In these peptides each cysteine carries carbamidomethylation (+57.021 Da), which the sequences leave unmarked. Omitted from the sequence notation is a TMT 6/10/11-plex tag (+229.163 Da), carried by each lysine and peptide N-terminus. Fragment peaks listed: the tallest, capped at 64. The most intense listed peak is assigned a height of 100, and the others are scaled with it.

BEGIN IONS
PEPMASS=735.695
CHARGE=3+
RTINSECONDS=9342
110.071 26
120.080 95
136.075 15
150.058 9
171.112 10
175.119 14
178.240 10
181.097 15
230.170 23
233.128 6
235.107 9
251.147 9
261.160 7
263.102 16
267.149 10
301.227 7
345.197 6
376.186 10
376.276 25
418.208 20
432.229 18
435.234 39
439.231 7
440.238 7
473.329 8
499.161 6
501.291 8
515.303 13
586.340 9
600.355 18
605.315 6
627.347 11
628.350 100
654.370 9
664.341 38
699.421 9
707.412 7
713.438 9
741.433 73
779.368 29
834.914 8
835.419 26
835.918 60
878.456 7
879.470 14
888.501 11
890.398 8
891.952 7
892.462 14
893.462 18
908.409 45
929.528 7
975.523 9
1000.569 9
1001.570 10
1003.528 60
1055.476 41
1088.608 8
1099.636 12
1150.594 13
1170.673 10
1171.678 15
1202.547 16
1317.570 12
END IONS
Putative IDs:
1. DSPVLFDFFEDTQPYR (confidence 0.99)
Monoisotopic mass: 2204.0629 Da; Matched intensity: 62%; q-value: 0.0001; Protein: Histidine-rich glycoprotein (HRG, A0ABI7ZG80); Position in protein: 156-171; Order not shown by the fragments: P3-V4, T12-Q13, P14-Y15
Peaks accounted for: 175.12 = y1; 435.23 = y3; 664.34 = y5; 779.37 = y6; 908.41 = y7; 1055.48 = y8; 1202.55 = y9; 1317.57 = y10; 345.20 = b1; 432.23 = b2; 628.35 = b4; 741.43 = b5; 888.50 = b6; 1003.53 = b7; 1150.59 = b8; 418.21 = y3-NH3; 890.40 = y7-H2O; 501.29 = a3; 600.36 = a4; 713.44 = a5; 235.11 = internal FD-CO; 261.16 = internal LF; 263.10 = internal FD; 376.19 = internal LFD; 120.08 = imm(F); 136.08 = imm(Y); 230.17 = cleaved tag

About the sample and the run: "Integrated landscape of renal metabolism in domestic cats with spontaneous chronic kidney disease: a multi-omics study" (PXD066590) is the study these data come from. Sample organism: Felis catus. Sample conditions: material: kidney medulla. Peptides were generated by digestion with trypsin. Measurements were performed with Orbitrap Fusion Lumos as the instrument.